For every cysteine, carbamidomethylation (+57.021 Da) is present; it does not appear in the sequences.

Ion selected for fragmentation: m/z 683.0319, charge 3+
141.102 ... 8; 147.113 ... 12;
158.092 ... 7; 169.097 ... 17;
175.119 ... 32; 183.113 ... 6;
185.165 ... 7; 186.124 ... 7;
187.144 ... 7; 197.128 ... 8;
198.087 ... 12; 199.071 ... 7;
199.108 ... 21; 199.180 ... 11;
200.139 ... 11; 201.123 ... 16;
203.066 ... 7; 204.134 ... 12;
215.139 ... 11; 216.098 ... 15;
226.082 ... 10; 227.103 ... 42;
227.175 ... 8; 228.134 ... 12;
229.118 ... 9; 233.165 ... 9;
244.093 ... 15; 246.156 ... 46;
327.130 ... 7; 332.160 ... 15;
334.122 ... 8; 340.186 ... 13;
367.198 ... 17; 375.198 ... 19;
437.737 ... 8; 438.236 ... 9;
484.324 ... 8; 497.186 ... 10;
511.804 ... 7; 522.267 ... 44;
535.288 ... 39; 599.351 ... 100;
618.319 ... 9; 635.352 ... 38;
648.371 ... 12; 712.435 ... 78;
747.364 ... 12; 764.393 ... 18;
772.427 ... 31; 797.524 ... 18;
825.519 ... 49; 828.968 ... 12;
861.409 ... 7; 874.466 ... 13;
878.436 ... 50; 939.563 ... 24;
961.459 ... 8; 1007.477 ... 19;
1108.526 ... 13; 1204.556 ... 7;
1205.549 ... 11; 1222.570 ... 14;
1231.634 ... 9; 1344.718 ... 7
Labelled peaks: 158.09 y_1-NH3, 175.12 y_1, 186.12 b_3²⁺, 187.14 int(TL-CO), 197.13 int(TL-H2O), 198.09 int(NT-H2O), 199.18 int(LL-CO), 200.14 int(LN-CO), 201.12 int(LD-CO), 215.14 int(TL), 216.10 int(NT), 226.08 int(EN-H2O), 227.18 int(LL), 228.13 int(LN), 229.12 int(LD), 244.09 int(EN), 246.16 y_2, 375.20 y_3, 484.32 b_4, 511.80 b_9-H2O²⁺, 522.27 y_4, 599.35 b_5, 618.32 y_5-NH3, 635.35 y_5, 712.44 b_6, 747.36 y_6-NH3, 764.39 y_6, 797.52 a_7, 825.52 b_7, 861.41 y_7-NH3, 878.44 y_7, 939.56 b_8, 1007.48 y_8, 1108.53 y_9, 1204.56 y_10-H2O, 1205.55 y_10-NH3, 1222.57 y_10
Leading candidate: RTLLDLLNTENELFEAR, 0.99
Calculated monoisotopic mass: 2046.0746 Da
Mass error: -0.3 ppm
Source protein: Outer membrane efflux protein (VSAL_II0019, B6EQ11)
Position in protein: 378-394
Taxon: Aliivibrio salmonicida
Observed mass: 2046.074 Da
Residues the ladder does not order: R1-L3

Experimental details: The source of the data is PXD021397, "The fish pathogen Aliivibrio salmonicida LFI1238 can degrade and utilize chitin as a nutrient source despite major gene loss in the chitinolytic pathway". The sample was taken from Aliivibrio salmonicida LFI1238. The sample: strain: LFI1238; medium: minimal medium with 1% beta-chitin as sole carbon source; time: mid-exponential phase. Protease: trypsin. Peptides were fragmented with HCD and the spectra were recorded on Q Exactive.